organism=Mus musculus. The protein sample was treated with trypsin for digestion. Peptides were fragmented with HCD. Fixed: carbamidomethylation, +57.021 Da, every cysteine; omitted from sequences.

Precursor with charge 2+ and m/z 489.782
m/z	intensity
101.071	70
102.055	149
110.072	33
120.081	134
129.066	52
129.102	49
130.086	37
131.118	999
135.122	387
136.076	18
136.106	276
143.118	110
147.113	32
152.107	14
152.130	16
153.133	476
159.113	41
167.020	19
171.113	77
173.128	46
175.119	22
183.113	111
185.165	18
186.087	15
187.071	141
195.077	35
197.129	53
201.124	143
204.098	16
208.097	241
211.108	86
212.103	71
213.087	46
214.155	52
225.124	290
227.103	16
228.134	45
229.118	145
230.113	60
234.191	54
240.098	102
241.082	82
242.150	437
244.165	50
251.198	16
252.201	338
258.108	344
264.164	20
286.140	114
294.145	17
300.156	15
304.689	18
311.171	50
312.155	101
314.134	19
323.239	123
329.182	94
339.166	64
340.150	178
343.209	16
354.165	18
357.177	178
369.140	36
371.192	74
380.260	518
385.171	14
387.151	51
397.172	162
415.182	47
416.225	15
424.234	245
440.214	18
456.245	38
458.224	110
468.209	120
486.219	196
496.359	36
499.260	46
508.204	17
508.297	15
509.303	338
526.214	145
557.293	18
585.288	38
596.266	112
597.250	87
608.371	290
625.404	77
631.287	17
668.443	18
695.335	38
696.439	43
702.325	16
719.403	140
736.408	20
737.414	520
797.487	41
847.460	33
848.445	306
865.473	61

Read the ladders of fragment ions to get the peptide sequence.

The precursor m/z of 489.782 at charge 2+ translates to a neutral mass of 977.549 Da.

y series | from C-terminus | start H2O + H+ (19.018):
y1 153.133: +134.115 = K(+6.02)
y2 252.201: +99.068 = V
y3 323.239: +71.038 = A
y4 380.260: +57.021 = G
y5 509.303: +129.043 = E
y6 608.371: +99.068 = V
y7 737.414: +129.043 = E
y8 865.473: +128.059 = Q
The whole peptide (MH+) lies 113.08 above the last y ion, matching L/I

Start at 1.007 (a proton) and follow the b series from the N-terminus:
b2 242.150: +241.143 = a gap (could be L/I + Q, in either order)
b3 371.192: +129.042 = E

Match = LQEVEGAVK(+6.02), mass (calc.) = 977.549 Da. The mass differences alone cannot distinguish L from I.

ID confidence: 99%
Fragment assignments:
101.071	imm. Q
102.055	imm. E
129.066	internal GA
135.122	y1-H2O
136.106	y1-NH3
143.118	internal AV-CO
153.133	y1
171.113	internal AV
187.071	internal EG
201.124	internal EV-CO
211.108	internal EV-H2O
214.155	a2
225.124	b2-NH3
228.134	internal GAV
229.118	internal EV
230.113	internal QE-CO
234.191	y2-H2O
240.098	internal QE-H2O
242.150	b2
252.201	y2
258.108	internal QE
286.140	internal VEG
304.689	y6++
323.239	y3
339.166	internal QEV-H2O
354.165	b3-NH3
357.177	internal QEV
371.192	b3
380.260	y4
415.182	internal EVEG
424.234	y8-H2O++
486.219	internal QEVE
509.303	y5
608.371	y6
719.403	y7-H2O
737.414	y7
847.460	y8-H2O
848.445	y8-NH3
865.473	y8